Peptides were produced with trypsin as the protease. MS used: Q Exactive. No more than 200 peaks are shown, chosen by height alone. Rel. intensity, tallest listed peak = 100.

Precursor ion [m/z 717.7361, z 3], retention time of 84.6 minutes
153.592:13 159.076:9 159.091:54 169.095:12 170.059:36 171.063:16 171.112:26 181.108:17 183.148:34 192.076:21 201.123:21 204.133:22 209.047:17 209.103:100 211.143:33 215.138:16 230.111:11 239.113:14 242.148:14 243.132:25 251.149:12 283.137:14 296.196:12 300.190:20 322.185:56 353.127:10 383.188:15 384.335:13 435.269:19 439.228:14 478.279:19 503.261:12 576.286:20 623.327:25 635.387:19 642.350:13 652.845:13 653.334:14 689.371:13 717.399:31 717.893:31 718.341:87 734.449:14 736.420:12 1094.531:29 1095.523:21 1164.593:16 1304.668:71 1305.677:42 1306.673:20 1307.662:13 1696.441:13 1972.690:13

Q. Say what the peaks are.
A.
  439.228 y3 +YTR
  576.286 y4 +H
  689.371 y5 +L
  1094.531 y8 +YNQ
  1304.668 y10 +PL
  652.845 y10²⁺
  209.103 b2 +AH
  322.185 b3 +L
  435.269 b4 +I
  635.387 b6 +SL
  734.449 b7 +V
  181.108 a2
  300.190 int. SLV
  1305.677 y10 isotope
  1306.673 y10 2nd isotope

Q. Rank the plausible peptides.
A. AHLISLVIPLYNQLHYTR
Assignment confidence: very high, 99%

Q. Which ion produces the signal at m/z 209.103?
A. The m/z 209.103 peak is b2, meaning the first 2 residues (AH), charge 1+.